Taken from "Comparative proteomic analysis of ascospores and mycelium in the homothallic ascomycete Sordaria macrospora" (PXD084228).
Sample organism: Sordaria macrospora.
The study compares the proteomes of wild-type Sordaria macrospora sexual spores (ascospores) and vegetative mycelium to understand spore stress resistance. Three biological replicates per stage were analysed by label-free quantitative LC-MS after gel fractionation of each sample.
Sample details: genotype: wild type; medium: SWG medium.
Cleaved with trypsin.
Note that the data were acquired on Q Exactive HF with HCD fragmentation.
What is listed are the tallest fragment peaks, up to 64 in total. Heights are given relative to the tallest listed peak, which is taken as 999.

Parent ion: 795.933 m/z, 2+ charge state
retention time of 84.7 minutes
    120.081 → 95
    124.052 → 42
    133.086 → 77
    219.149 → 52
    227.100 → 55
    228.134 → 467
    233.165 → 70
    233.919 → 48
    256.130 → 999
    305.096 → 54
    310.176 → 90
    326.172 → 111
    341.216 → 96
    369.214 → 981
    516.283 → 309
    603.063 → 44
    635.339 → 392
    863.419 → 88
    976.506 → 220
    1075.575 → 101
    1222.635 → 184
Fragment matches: {"310.176": "y2", "635.339": "y5", "863.419": "y7", "976.506": "y8", "1075.575": "y9", "1222.635": "y10", "256.130": "b2", "369.214": "b3", "516.283": "b4", "228.134": "a2", "341.216": "a3", "227.100": "PE internal", "326.172": "PEV internal", "120.081": "imm F"}
Top hit: [+27.9949]-NILFVINNPEVYK, probable
Elemental formula: C75H115N17O21
Theoretical neutral mass: 1589.8453 Da
Protein: Nascent polypeptide-associated complex subunit alpha (SMACR_01320, A0A8S8ZSP6)
Residues: 80-92
Protein's organism: Sordaria macrospora
Stretches of unproven order: N1-I2, P9-V11, Y12-K13